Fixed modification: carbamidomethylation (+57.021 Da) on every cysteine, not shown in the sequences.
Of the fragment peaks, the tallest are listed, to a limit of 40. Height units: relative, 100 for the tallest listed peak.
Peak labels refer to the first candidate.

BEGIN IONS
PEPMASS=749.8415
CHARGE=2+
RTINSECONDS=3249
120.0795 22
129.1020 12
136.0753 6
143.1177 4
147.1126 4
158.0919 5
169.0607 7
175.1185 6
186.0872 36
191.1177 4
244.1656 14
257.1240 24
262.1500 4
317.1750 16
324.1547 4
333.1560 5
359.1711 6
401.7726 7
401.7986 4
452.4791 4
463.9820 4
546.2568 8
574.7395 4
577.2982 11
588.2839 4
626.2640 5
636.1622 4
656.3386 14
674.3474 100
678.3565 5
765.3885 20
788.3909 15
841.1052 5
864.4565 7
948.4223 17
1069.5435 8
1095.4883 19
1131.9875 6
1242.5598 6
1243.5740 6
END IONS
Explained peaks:
- y1 +K, 147.1126
- y5, 577.2982
- y6 +P, 674.3474
- y7 +N, 788.3909
- y8 +C, 948.4223
- y9 +F, 1095.4883
- y10 +F, 1242.5598
- b2 +AN, 186.0872
- b3 +A, 257.1240
- y1-H2O, 129.1020
- y6-H2O, 656.3386
- b2-NH3, 169.0607
- a2, 158.0919
- int(PPE), 324.1547
- int(NAF), 333.1560
- Imm-F, 120.0795
- y10 iso1, 1243.5740
Best match: ANAFFCNPPEGFK (confident, 99%)
Modifications: only the fixed ones
Molecular formula: C69H95N17O19S
Theoretical neutral mass: 1497.6711 Da
Matched intensity: 67%
Backbone bonds with an ion: 8 of 12
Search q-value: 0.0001
Protein match: Complement component 1 Q subcomponent-binding protein, mitochondrial (A0A5K4FBN8)
Location: 61-73
Neutral mass: 1497.668 Da
Residues the ladder does not order: A1-N2, P9-F12

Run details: The sample was obtained from Schistosoma mansoni. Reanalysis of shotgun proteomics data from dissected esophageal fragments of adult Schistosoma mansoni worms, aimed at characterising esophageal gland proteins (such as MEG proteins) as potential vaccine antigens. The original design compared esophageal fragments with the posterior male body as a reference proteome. The sample: material: esophageal fragment of adult worm; time: adult, 45 days after mouse infection. Protease used: trypsin. For these measurements the instrument was Q Exactive HF.